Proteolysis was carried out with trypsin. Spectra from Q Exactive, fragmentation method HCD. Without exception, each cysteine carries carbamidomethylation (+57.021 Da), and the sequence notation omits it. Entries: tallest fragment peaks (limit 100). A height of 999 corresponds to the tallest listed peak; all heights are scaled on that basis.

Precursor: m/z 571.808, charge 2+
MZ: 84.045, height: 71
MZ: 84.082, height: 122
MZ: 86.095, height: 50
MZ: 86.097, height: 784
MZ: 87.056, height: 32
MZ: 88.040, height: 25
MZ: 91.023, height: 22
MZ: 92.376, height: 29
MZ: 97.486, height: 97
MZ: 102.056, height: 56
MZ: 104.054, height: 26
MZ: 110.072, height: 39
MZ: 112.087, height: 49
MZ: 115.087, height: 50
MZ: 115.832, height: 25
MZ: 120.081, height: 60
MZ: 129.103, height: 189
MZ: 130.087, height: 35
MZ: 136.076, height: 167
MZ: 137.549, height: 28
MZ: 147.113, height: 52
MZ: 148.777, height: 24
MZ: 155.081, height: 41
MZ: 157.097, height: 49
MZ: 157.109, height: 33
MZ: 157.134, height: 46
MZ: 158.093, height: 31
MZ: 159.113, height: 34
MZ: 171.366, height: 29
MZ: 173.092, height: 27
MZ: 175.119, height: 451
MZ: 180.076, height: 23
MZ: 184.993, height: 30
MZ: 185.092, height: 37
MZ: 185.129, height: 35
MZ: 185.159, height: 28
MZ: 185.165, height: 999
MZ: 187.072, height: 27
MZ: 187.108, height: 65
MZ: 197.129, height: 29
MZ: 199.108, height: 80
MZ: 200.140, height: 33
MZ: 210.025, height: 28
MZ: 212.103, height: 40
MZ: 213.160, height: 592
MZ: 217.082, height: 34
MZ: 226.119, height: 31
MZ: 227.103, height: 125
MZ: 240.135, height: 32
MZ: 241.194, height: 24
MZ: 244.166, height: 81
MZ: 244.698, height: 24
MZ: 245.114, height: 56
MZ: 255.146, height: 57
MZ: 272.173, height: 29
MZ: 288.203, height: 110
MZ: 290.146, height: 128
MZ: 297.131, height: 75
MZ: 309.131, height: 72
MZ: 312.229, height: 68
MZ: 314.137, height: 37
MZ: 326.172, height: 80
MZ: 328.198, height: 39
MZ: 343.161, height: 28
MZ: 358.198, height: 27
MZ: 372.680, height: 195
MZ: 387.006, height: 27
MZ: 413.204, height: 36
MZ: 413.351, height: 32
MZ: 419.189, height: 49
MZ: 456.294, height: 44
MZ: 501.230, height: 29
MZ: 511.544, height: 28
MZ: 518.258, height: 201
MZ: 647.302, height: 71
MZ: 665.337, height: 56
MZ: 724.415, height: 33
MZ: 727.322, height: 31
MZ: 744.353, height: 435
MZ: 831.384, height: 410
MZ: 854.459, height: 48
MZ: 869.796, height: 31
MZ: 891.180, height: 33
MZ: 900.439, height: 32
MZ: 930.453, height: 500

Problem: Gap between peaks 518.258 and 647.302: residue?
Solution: The spacing comes out at 129.044. That corresponds to glutamate (E), residue mass 129.043.

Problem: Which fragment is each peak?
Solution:
mz,ion
84.045,imm(E-H2O)
86.097,imm(L/I)
88.040,imm(D)
102.056,imm(E)
112.087,imm(R-NH3)
157.097,internal SP-CO
157.109,y1-H2O
158.093,y1-NH3
159.113,internal VS-CO
175.119,y1
185.092,internal SP
185.165,a2
187.108,internal VS
199.108,internal PE-CO
213.160,b2
227.103,internal PE
290.146,y2
312.229,b3
314.137,internal SPE
326.172,internal PEV
372.680,y6++
413.204,internal VSPE
419.189,y3
501.230,y4-NH3
518.258,y4
647.302,y5
727.322,y6-NH3
744.353,y6
831.384,y7
930.453,y8

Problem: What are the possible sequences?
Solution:
* VIVSPEVEDR: 99%

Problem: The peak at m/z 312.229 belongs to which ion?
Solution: The annotation at m/z 312.229 is b3, which stands for the first 3 residues (VIV), charge 1+.

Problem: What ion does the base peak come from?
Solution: Ion a2 is the peak at m/z 185.165: the first 2 residues (VI), charge 1+, minus CO.